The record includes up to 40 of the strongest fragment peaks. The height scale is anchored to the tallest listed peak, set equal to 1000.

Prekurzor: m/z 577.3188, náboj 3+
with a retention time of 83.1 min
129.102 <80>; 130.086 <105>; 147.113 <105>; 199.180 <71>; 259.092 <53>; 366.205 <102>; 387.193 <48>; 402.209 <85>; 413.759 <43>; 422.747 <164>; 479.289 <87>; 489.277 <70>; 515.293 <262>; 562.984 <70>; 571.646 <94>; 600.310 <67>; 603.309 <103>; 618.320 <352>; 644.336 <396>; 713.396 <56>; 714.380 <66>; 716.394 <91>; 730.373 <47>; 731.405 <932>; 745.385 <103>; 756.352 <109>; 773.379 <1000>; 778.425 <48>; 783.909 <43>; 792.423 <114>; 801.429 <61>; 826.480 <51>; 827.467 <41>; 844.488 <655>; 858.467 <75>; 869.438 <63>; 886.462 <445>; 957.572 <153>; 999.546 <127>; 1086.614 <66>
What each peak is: {"y1": 147.113, "y4": 489.277, "y5": 618.320, "y6": 731.405, "y6++": 366.205, "y7": 844.488, "y7++": 422.747, "y8": 957.572, "y8++": 479.289, "y9": 1086.614, "b3": 402.209, "b4": 515.293, "b5": 644.336, "b6": 773.379, "b6++": 387.193, "b7": 886.462, "b8": 999.546, "b13++": 792.423, "y1-H2O": 129.102, "y1-NH3": 130.086, "y5-H2O": 600.310, "y6-H2O": 713.396, "y6-NH3": 714.380, "y7-H2O": 826.480, "y7-NH3": 827.467, "b6-NH3": 756.352, "b7-NH3": 869.438, "b13-NH3++": 783.909, "a6": 745.385, "a7": 858.467, "p-NH3+++": 571.646, "EE internal": 259.092}
Likeliest peptide: [+43.0058]-RTTLEELLIERGEK, probable
Theoretical neutral mass: 1728.9370 Da | Mass error: -1.4 ppm | Explained intensity: 92% | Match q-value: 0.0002 | Order not shown by the fragments: R1-T3, R11-E13

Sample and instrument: Digest: trypsin. Acquisition details: instrument Orbitrap Exploris 480, fragmentation HCD.